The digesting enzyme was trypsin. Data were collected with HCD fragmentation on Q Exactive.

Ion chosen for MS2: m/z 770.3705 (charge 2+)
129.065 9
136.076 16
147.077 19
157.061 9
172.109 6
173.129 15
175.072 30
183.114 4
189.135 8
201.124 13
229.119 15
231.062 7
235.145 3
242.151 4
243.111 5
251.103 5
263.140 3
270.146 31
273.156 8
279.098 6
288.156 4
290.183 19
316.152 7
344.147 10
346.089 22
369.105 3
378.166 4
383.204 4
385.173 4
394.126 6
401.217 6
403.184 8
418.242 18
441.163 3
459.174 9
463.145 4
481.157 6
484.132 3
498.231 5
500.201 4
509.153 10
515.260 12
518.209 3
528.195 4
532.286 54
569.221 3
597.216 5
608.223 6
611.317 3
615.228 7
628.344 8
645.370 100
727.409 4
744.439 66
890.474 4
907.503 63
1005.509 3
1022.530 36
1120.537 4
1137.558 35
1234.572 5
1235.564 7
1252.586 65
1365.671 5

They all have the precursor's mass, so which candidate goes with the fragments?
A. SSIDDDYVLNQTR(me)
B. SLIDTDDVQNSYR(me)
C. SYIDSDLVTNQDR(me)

A. Ion types: b and y; matched: 15 for A, 2 for B and 2 for C.

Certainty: 90%
Assignments:
136.076 immonium Y
147.077 a2
157.061 b2-H2O
172.109 y1-NH3
173.129 SI-CO internal
175.072 b2
183.114 SI-H2O internal
189.135 y1
201.124 SI internal
229.119 ID internal
231.062 DD internal
235.145 YV-CO internal
243.111 NQ internal
251.103 DY-CO internal
263.140 YV internal
270.146 b3-H2O
273.156 y2-NH3
279.098 DY internal
288.156 b3
290.183 y2
316.152 SID internal
344.147 IDD internal
346.089 DDD internal
378.166 DYV internal
385.173 b4-H2O
394.126 DDY internal
401.217 y3-NH3
403.184 b4
418.242 y3
459.174 IDDD internal
500.201 b5-H2O
509.153 DDDY internal
515.260 y4-NH3
518.209 b5
532.286 y4
615.228 b6-H2O
628.344 y5-NH3
645.370 y5
727.409 y6-NH3
744.439 y6
890.474 y7-NH3
907.503 y7
1005.509 y8-NH3
1022.530 y8
1120.537 y9-NH3
1137.558 y9
1234.572 y10-H2O
1235.564 y10-NH3
1252.586 y10
1365.671 y11